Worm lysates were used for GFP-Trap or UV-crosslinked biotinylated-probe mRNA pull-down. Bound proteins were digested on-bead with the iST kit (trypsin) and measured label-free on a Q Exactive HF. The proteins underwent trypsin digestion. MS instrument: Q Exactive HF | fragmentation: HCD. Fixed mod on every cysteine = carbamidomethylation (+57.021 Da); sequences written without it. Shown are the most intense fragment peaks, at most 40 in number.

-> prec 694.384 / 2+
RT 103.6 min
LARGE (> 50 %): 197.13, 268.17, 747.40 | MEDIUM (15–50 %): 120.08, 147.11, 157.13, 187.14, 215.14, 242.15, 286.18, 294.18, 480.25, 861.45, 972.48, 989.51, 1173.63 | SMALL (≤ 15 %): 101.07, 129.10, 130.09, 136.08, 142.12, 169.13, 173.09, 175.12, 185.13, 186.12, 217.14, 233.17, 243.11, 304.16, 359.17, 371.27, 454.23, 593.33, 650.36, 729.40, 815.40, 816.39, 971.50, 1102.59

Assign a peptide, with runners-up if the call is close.
1. ITAIQNPGLGEFK (0.99)

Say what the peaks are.
101.07 Q immonium; 120.08 F immonium; 129.10 y1-H2O; 130.09 y1-NH3; 147.11 y1; 157.13 int(AI-CO); 173.09 int(TA); 185.13 int(AI); 187.14 a2; 197.13 b2-H2O; 215.14 b2; 242.15 int(IQ); 243.11 int(QN); 268.17 b3-H2O; 286.18 b3; 294.18 y2; 454.23 int(PGLGE); 480.25 y4; 593.33 y5; 650.36 y6; 729.40 y7-H2O; 747.40 y7; 861.45 y8; 971.50 y9-H2O; 972.48 y9-NH3; 989.51 y9; 1102.59 y10; 1173.63 y11

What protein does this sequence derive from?
Protein isy-1 (isy-1, Q20716, Caenorhabditis elegans), residues 58 to 70.

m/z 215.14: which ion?
The signal at m/z 215.14 is annotated b2: the first 2 residues (IT), charge 1+.

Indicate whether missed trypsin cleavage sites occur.
None were missed.

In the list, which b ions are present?
b2 and b3.